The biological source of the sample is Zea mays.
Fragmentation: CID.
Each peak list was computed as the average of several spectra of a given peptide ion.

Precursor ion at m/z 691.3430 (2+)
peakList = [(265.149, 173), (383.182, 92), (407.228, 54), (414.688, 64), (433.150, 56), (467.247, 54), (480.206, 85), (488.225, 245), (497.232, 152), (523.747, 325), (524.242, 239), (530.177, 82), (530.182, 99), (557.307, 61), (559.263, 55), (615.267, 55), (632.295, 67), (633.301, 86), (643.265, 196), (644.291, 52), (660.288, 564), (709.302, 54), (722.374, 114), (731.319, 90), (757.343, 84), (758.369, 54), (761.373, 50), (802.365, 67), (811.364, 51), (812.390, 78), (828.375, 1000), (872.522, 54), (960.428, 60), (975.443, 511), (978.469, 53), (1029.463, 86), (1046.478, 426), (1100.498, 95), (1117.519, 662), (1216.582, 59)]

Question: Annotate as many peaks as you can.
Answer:
  265.149 y2 +VF
  407.228 y4 +AA
  722.374 y7 +PAF
  383.182 b4
  497.232 b5 +N
  660.288 b6 +Y
  757.343 b7 +P
  828.375 b8 +A
  975.443 b9 +F
  1046.478 b10 +A
  1117.519 b11 +A
  1216.582 b12 +V
  480.206 b5-NH3
  643.265 b6-NH3
  811.364 b8-NH3
  1029.463 b10-NH3
  1100.498 b11-NH3
  632.295 a6
  557.307 int. PAFAAV

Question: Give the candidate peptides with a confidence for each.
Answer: PGDLNYPAFAAVF (very high, 99%)

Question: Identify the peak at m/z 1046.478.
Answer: The identity of the m/z 1046.478 peak is b10: the first 10 residues (PGDLNYPAFA), charge 1+.

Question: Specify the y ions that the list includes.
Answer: y2, y4 and y7.

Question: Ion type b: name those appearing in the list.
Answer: b4, b5, b6, b7, b8, b9, b10, b11 and b12.